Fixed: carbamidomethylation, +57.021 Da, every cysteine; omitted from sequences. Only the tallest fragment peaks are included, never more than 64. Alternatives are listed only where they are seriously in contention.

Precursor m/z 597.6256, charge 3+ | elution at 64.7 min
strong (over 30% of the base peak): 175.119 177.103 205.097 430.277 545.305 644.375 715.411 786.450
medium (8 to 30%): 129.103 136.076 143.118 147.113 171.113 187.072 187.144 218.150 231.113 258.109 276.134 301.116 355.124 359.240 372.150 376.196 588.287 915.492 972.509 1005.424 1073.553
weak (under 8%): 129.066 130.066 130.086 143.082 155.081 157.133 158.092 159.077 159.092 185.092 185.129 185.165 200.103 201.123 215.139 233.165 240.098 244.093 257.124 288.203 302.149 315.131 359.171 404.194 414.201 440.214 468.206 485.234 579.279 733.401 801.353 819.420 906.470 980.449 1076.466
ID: GFAGAADQTGEAAVDAAIR
Assignment confidence: very strong
Mods: none; Chemical formula: C75H119N23O28; Theoretical neutral mass: 1789.8595 Da; Error: -2.5 ppm; Explained intensity: 73%; Bonds covered: 14 of 18; Species: Paracoccus denitrificans; Measured neutral mass: 1789.855 Da
Identified fragments: 545.305 (y5), 177.103 (a2), 644.375 (y6), 430.277 (y4), 205.097 (b2), 715.411 (y7), 786.450 (y8), 175.119 (y1), 972.509 (y10), 258.109 (int(AAD)), 187.072 (int(AD)), 359.240 (y3), 276.134 (b3), 143.118 (int(AV-CO)), 1073.553 (y11), 171.113 (int(AV)), 915.492 (y9), 376.196 (a5), 1005.424 (b11), 143.082 (int(AA)), 404.194 (b5), 200.103 (int(AGA)), 129.066 (int(AG)), 185.129 (int(AI)), 288.203 (y2), 801.353 (b9-H2O), 159.077 (int(TG)), 315.131 (int(ADQ)), 1076.466 (b12), 244.093 (int(DQ)), 157.133 (int(AI-CO)), 158.092 (y1-NH3)

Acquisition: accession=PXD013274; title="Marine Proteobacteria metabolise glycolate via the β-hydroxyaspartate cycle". Derived from Paracoccus denitrificans PD1222. Experimental condition: strain: PD1222; material: cells; time: mid-exponential phase; extract: SDS lysate, tryptic peptides (SP3). The peptides result from digestion with trypsin. The measurements were made on Q Exactive.